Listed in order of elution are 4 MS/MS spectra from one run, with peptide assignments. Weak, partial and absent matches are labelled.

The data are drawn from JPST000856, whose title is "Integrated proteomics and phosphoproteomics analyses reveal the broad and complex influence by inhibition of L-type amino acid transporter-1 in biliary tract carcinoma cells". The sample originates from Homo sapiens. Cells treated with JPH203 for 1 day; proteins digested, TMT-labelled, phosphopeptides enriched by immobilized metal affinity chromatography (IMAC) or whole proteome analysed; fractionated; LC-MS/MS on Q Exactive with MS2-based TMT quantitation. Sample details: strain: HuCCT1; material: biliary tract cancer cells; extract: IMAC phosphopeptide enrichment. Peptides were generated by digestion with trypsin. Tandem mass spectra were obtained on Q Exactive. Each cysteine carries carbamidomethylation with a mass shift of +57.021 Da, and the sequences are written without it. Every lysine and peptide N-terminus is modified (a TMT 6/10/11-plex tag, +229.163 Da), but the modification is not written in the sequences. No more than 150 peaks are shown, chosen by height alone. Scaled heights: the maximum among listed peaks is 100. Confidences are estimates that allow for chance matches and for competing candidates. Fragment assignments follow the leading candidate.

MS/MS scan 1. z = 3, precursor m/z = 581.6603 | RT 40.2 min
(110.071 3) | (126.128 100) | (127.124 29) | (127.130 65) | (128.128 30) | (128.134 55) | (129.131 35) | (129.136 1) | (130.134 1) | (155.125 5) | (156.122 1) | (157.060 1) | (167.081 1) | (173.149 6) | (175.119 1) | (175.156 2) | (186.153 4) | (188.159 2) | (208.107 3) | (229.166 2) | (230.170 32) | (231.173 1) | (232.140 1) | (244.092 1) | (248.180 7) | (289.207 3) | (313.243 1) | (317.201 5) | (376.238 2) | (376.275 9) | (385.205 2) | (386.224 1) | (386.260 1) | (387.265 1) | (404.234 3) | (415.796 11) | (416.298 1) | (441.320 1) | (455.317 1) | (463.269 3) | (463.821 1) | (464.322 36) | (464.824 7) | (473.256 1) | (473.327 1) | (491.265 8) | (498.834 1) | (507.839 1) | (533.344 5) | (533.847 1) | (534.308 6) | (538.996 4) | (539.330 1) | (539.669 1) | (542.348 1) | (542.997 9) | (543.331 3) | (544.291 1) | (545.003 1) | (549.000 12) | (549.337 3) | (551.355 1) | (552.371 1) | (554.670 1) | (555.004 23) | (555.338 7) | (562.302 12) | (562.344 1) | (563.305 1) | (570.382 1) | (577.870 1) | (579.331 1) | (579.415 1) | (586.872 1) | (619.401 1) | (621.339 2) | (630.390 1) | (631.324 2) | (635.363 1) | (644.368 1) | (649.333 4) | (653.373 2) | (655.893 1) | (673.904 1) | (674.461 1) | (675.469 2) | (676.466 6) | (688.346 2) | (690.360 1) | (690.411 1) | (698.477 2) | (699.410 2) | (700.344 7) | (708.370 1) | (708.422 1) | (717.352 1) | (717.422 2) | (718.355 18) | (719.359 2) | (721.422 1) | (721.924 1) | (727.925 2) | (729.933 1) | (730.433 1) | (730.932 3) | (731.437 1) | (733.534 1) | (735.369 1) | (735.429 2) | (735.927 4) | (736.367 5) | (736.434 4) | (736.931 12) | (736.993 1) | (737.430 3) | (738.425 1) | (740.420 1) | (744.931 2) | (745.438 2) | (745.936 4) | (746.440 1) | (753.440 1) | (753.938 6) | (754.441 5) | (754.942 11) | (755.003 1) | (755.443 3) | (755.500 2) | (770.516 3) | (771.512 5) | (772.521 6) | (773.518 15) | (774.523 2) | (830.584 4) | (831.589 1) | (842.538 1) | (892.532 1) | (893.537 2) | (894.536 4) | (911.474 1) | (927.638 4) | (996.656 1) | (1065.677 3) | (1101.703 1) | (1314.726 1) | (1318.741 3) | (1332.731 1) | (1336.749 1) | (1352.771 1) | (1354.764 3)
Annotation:
  376.275 y1 +K
  733.534 y2 +K
  830.584 y3 +P
  415.796 y3^2
  927.638 y4 +P
  464.322 y4^2
  317.201 b1 +S
  404.234 b2 +S
  491.265 b3 +S
  562.302 b4 +A
  649.333 b5 +S
  996.656 y5-H3PO4
  498.834 y5-H3PO4^2
  542.348 y6-H3PO4^2
  577.870 y7-H3PO4^2
  386.224 b2-H2O
  473.256 b3-H2O
  544.291 b4-H2O
  631.324 b5-H2O
  718.355 b6-H3PO4
  635.363 b9-H3PO4^2
  289.207 a1
  376.238 a2
  463.269 a3
  534.308 a4
  621.339 a5
  549.000 parent-H3PO4^3
  552.371 PPK internal
  230.170 tag ion
  126.128 reporter
  127.124 reporter
  127.130 reporter
  128.128 reporter
  128.134 reporter
  129.131 reporter
  129.136 reporter
  130.134 reporter
  231.173 tag ion+i
  416.298 y3^2+i
  464.824 y4^2+i
  549.337 parent-H3PO4^3+i
  563.305 b4+i
  719.359 b6-H3PO4+i
  831.589 y3+i
Best hit: SSSASS(ph)PPKK (firm)
Modifications: phosphorylation on S6; Formula: C64[13C]12H131N15[15N]3O25P; Backbone bonds with an ion: 9 of 9; Neutral mass: 1741.959 Da

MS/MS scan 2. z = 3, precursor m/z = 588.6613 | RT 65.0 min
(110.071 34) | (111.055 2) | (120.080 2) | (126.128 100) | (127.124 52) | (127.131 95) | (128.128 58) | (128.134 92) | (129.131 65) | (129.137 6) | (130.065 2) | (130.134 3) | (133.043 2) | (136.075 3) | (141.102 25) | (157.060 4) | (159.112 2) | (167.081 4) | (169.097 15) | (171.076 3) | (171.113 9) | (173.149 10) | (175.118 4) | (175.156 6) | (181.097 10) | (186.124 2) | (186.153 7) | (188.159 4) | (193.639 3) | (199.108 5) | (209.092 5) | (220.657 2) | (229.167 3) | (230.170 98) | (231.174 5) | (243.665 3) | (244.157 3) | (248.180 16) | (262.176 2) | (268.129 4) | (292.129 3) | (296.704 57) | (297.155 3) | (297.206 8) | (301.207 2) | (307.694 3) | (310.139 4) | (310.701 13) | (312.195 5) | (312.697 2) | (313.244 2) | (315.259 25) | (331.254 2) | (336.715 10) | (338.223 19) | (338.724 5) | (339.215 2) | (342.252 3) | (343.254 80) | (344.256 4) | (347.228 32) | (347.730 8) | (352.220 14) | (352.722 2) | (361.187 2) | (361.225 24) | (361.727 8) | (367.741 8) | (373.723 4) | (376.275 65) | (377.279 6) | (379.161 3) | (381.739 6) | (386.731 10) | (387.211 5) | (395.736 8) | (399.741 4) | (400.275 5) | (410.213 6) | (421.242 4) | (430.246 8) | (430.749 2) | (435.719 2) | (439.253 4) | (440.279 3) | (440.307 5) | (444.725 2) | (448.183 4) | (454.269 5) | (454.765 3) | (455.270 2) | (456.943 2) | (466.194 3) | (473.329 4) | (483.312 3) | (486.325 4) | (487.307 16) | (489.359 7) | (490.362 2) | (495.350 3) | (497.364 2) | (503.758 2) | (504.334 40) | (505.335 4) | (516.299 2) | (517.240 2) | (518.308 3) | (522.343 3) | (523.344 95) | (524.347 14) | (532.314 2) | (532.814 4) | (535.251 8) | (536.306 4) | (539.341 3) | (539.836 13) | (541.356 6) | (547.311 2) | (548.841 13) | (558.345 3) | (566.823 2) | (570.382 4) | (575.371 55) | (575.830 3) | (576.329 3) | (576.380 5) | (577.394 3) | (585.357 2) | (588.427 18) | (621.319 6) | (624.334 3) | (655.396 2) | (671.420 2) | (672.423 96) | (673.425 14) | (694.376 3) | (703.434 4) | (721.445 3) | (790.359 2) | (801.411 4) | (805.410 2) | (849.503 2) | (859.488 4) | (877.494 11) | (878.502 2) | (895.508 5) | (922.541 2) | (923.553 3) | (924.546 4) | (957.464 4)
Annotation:
  376.275 y1 +K
  504.334 y2 +Q
  575.371 y3 +A
  672.423 y4 +P
  336.715 y4^2
  343.254 b1 +L
  440.307 b2 +P
  621.319 b3 +T(ph)
  486.325 y2-H2O
  487.307 y2-NH3
  244.157 y2-NH3^2
  558.345 y3-NH3
  655.396 y4-NH3
  523.344 b3-H3PO4
  721.445 b5-H3PO4
  801.411 b5-H2O
  895.508 b7-H3PO4
  315.259 a1
  141.102 PA-CO internal
  169.097 PA internal
  171.113 PT-CO internal
  181.097 PT-H2O internal
  199.108 PT internal
  297.155 PAQ internal
  230.170 tag ion
  126.128 reporter
  127.124 reporter
  127.131 reporter
  128.128 reporter
  128.134 reporter
  129.131 reporter
  129.137 reporter
  130.134 reporter
  231.174 tag ion+i
  344.256 b1+i
  377.279 y1+i
  505.335 y2+i
  524.347 b3-H3PO4+i
  576.380 y3+i
  673.425 y4+i
Best hit: LPT(ph)PTSSVPAQK (firm)
Modifications: phosphorylation on T3; Formula: C70[13C]8H133N16[15N]2O25P; Backbone bonds with an ion: 7 of 11; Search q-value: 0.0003; Neutral mass: 1762.962 Da

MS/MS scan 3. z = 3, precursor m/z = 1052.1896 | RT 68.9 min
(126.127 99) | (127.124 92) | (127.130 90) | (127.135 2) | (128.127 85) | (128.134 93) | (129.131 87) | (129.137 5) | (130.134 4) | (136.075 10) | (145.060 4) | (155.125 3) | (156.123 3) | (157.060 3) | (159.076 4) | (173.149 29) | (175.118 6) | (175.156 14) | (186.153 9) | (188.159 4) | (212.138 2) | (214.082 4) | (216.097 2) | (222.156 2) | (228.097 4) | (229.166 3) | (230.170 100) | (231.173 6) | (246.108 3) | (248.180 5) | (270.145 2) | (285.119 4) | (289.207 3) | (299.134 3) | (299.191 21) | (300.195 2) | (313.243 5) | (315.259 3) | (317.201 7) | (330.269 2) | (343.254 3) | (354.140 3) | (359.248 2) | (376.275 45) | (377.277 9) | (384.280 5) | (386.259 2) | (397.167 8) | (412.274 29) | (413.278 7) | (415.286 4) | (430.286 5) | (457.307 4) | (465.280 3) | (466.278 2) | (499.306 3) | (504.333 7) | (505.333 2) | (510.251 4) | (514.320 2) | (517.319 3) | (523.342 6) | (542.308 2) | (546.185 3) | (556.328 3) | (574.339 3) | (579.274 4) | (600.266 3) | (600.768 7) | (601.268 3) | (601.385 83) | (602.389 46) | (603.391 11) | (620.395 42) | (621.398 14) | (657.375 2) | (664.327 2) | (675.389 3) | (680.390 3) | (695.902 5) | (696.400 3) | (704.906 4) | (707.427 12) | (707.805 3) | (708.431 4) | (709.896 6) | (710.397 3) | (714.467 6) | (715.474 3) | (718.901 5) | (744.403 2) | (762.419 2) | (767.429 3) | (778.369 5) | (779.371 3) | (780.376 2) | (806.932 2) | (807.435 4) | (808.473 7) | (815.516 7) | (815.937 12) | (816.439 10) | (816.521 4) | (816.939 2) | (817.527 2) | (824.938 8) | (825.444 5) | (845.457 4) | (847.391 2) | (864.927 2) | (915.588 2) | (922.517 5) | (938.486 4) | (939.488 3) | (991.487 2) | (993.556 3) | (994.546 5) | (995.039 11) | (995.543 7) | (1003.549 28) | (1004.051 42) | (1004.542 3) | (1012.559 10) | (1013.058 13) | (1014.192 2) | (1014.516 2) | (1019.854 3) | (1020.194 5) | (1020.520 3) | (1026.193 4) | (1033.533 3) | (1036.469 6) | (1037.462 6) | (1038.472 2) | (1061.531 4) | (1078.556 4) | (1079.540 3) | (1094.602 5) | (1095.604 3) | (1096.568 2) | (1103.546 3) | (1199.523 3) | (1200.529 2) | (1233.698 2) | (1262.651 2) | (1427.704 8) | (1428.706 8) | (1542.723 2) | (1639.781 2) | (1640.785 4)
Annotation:
  376.275 y1 +K
  523.342 y2 +F
  620.395 y3 +P
  707.427 y4 +S
  808.473 y5 +T
  922.517 y6 +N
  993.556 y7 +A
  1094.602 y8 +T
  317.201 b1 +S
  430.286 b2 +I
  517.319 b3 +S
  574.339 b4 +G
  675.389 b5 +T
  762.419 b6 +S
  1079.540 b9 +TSE
  718.901 b10^2 +K
  767.429 b11^2 +P
  359.248 y1-NH3
  505.333 y2-H2O
  602.389 y3-H2O
  412.274 b2-H2O
  499.306 b3-H2O
  556.328 b4-H2O
  657.375 b5-H2O
  744.403 b6-H2O
  845.457 b7-H2O
  1061.531 b9-H2O
  709.896 b10-H2O^2
  815.937 b12-NH3^2
  289.207 a1
  228.097 SGT-H2O internal
  246.108 SGT internal
  230.170 tag ion
  126.127 reporter
  127.124 reporter
  127.130 reporter
  127.135 reporter
  128.127 reporter
  128.134 reporter
  129.131 reporter
  129.137 reporter
  130.134 reporter
  231.173 tag ion+i
  377.277 y1+i
  413.278 b2-H2O+i
  603.391 y3-H2O+i
  621.398 y3+i
  708.431 y4+i
  710.397 b10-H2O^2+i
  816.439 b12-NH3^2+i
  816.939 b12-NH3^2+2i
  1095.604 y8+i
Best hit: SISGTSTSEKPNS(ph)MDTANTSPFK (fair); or SISGTST(ph)SEKPNSMDTANTSPFK (speculative); or SISGTSTS(ph)EKPNSMDTANTSPFK (speculative)
Neutral mass: 3153.547 Da

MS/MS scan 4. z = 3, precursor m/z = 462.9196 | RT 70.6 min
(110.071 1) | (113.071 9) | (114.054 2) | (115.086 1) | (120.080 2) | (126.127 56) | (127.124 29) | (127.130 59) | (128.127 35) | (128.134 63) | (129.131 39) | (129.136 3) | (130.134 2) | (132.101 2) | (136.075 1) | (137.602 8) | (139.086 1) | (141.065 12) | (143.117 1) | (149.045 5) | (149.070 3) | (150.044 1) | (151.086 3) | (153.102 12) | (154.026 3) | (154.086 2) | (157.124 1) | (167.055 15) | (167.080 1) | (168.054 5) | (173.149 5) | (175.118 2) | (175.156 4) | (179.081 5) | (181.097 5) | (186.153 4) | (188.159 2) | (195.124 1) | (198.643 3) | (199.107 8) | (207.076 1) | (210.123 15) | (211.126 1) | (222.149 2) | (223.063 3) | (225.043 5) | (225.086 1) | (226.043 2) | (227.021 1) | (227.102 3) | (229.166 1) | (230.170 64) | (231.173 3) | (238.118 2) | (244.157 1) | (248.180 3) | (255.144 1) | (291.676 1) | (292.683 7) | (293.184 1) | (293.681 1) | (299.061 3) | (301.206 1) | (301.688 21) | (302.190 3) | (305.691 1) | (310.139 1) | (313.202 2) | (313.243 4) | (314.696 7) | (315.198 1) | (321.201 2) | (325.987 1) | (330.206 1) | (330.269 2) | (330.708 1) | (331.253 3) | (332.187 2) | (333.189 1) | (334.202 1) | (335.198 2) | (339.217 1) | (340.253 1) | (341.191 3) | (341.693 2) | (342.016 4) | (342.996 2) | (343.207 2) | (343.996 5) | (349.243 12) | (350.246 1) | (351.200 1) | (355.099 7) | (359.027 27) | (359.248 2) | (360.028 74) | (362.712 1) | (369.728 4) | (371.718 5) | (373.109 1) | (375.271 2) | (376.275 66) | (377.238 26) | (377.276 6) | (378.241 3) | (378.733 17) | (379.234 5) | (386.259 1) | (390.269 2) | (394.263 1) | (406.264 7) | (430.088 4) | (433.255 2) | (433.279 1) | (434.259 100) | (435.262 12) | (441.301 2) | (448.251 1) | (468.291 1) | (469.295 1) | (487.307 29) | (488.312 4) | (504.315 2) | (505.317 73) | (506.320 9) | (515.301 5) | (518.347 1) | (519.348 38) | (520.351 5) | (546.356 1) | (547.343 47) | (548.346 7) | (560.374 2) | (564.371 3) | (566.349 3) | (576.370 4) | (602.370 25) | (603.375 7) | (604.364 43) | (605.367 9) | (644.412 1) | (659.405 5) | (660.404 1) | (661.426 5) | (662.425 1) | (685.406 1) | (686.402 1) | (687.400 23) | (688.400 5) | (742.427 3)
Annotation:
  376.275 y1 +K
  505.317 y2 +E
  602.370 y3 +P
  301.688 y3^2
  377.238 b1 +F
  434.259 b2 +G
  547.343 b3 +L
  604.364 b4 +G
  359.248 y1-NH3
  487.307 y2-H2O
  244.157 y2-H2O^2
  292.683 y3-H2O^2
  685.406 y4-H3PO4
  343.207 y4-H3PO4^2
  742.427 y5-H3PO4
  371.718 y5-H3PO4^2
  687.400 b5-H3PO4
  349.243 a1
  406.264 a2
  519.348 a3
  576.370 a4
  199.107 PE-CO internal
  227.102 PE internal
  120.080 imm F
  230.170 tag ion
  126.127 reporter
  127.124 reporter
  127.130 reporter
  128.127 reporter
  128.134 reporter
  129.131 reporter
  129.136 reporter
  130.134 reporter
  231.173 tag ion+i
  293.184 y3-H2O^2+i
  302.190 y3^2+i
  350.246 a1+i
  377.276 y1+i
  378.241 b1+i
  435.262 b2+i
  488.312 y2-H2O+i
  506.320 y2+i
  520.351 a3+i
  548.346 b3+i
  603.375 y3+i
  605.367 b4+i
  688.400 b5-H3PO4+i
Best hit: FGLGT(ph)PEK (firm)
Modifications: phosphorylation on T5; Formula: C55[13C]8H102N11[15N]2O19P; Backbone bonds with an ion: 7 of 7; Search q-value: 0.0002; Neutral mass: 1385.737 Da